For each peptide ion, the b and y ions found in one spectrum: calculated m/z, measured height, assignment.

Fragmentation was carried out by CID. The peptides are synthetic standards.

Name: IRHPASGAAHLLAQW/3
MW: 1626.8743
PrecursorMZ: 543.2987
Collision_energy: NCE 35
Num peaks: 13
205.0972 11 y1
288.1743 5 b5^2
333.1557 3 y2
395.7196 1 b8^2
404.1928 3 y3
407.2514 3 b3
499.7676 2 b10^2
556.3096 6 b11^2
611.3224 2 y12^2
612.8516 25 b12^2
648.3702 22 b13^2
712.3995 100 b14^2
1053.5476 1 y10

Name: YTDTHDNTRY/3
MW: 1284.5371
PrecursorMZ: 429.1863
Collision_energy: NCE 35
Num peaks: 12
265.1183 16 b2
309.6295 3 b5^2
367.1430 2 b6^2
380.1452 5 b3
403.1830 11 y6^2
439.2299 2 y3
453.7068 37 y7^2
511.2203 100 y8^2
552.7389 8 b9^2
553.2729 10 y4
561.7441 86 y9^2
668.2998 5 y5

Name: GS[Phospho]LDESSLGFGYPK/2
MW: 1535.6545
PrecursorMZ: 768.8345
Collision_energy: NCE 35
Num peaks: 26
244.1656 39 y2
391.2158 1 y7^2
407.2289 47 y3
434.7318 3 y8^2
453.1381 4 b4
464.2504 58 y4
542.7691 3 y10^2
582.1807 6 b5
600.2826 3 y11^2
611.3188 30 y5
656.8246 6 y12^2
668.3402 100 y6
669.2127 30 b6
740.3238 8 y13^2
756.2448 3 b7
781.4243 29 y7
868.4564 45 y8
869.3288 19 b8
926.3503 1 b9
955.4883 67 y9
1073.4187 7 b10
1084.5310 22 y10
1130.4402 4 b11
1199.5579 18 y11
1293.5035 21 b12
1312.6420 1 y12

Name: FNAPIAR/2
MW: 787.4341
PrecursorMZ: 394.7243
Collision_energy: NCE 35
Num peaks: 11
175.1190 4 y1
228.6501 4 y4^2
246.1561 6 y2
262.1186 81 b2
264.1686 4 y5^2
333.1557 54 b3
359.2401 10 y3
456.2929 100 y4
527.3300 100 y5
614.3297 2 b6
641.3729 9 y6